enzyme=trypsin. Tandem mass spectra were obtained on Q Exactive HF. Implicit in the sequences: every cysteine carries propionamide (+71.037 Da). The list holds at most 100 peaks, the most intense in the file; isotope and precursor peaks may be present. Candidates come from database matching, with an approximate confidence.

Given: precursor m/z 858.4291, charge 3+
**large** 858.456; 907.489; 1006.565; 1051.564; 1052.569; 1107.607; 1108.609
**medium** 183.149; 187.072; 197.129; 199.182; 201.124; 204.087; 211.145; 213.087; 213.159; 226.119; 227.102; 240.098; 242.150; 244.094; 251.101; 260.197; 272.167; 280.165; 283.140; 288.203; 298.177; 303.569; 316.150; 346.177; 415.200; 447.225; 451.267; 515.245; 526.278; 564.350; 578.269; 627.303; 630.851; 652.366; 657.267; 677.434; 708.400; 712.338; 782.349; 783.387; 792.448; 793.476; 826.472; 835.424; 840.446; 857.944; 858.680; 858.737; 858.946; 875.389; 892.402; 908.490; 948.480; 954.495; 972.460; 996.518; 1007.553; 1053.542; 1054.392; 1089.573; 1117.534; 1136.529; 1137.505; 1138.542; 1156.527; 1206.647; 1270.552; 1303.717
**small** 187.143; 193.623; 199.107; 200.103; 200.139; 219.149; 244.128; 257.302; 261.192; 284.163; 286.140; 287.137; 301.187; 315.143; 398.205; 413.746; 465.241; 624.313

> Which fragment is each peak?
y2 288.203, y3 451.267, y4 564.350, y5 677.434, y6 792.448, y7 907.489, y8 1006.565, y9 1107.607, y11 1303.717, y11++ 652.366, b2 251.101, b4 465.241, b6 782.349, b11 1270.552, y9-H2O 1089.573, b3-H2O 346.177, b4-H2O 447.225, b5-H2O 578.269, b7-H2O 892.402, b10-H2O 1137.505, internal PV 197.129, internal SL 201.124, internal DP 213.087, internal PVT-H2O 280.165, internal QSA 287.137, internal PVT 298.177, internal WQ 315.143, internal TVD 316.150, y7 isotope 908.490, y9 isotope 1108.609

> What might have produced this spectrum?
YSLTMWQSASDPVTVDDLLYIR - 90%

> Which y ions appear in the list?
y2, y3, y4, y5, y6, y7, y8, y9 and y11.